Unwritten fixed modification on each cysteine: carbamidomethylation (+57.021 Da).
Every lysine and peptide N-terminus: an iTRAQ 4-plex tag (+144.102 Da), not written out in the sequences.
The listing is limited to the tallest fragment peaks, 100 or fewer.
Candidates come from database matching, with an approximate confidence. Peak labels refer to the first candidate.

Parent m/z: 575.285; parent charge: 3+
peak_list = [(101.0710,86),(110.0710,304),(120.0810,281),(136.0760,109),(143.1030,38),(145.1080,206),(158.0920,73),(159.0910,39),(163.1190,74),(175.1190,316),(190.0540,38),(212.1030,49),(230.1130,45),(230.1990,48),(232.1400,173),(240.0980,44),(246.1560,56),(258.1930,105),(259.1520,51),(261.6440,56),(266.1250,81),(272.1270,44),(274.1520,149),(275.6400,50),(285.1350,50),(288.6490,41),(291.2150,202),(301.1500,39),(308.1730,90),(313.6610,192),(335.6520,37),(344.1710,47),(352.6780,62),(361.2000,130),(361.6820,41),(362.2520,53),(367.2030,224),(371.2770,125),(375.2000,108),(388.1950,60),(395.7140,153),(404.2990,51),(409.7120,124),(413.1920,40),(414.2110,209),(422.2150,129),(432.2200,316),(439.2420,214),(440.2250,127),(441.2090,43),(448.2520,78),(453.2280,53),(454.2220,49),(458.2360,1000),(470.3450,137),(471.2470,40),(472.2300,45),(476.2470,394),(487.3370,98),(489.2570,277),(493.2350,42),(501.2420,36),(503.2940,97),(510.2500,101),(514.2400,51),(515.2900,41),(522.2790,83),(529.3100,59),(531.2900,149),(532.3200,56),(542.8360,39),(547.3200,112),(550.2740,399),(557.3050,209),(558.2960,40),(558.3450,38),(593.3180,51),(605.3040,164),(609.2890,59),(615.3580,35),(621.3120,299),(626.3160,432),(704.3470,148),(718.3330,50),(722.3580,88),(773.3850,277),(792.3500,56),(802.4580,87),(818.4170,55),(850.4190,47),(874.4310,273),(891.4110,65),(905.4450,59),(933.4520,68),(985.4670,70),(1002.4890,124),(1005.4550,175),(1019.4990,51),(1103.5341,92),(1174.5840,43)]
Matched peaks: y_1+ +R 175.1190, y_2+ +W 361.2000, y_3+ +Q 489.2570, y_4+ +H 626.3160, y_4++ 313.6610, y_5+ +F 773.3850, y_6+ +T 874.4310, y_7+ +Q 1002.4890, y_8+ +T 1103.5341, y_9+ +A 1174.5840, b_1+ +Y 308.1730, b_2+ +N 422.2150, b_3+ +Q 550.2740, b_4+ +A 621.3120, b_5+ +T 722.3580, b_6+ +Q 850.4190, y_1-NH3+ 158.0920, y_2-NH3+ 344.1710, y_3-H2O+ 471.2470, y_3-NH3+ 472.2300, y_4-NH3+ 609.2890, y_7-NH3+ 985.4670, y_7-NH3++ 493.2350, b_5-H2O+ 704.3470, b_7-H2O+ 933.4520, a_3+ 522.2790, a_4+ 593.3180, internal QAT 301.1500, internal FHQ 413.1920, internal QTFH 514.2400, immonium Q 101.0710, immonium H 110.0710, immonium F 120.0810, immonium Y 136.0760, immonium W 159.0910, tag ion 145.1080
Leading candidate: YNQATQTFHQWR
ID confidence: 0.99
Modifications: only the fixed ones; Molecular formula: C75[13C]3H110N23[15N]O21; Cleavages seen: 11 of 11; Taxon: Mus musculus; Precursor neutral mass: 1722.833 Da

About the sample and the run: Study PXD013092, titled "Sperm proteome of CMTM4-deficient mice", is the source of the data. Origin (species): Mus musculus. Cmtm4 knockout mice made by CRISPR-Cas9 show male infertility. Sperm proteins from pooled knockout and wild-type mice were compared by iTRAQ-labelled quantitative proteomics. Experimental condition: material: sperm; itraq mix: Cmtm4 knockout and wild type. The proteins were cleaved with trypsin. Instrument: Q Exactive.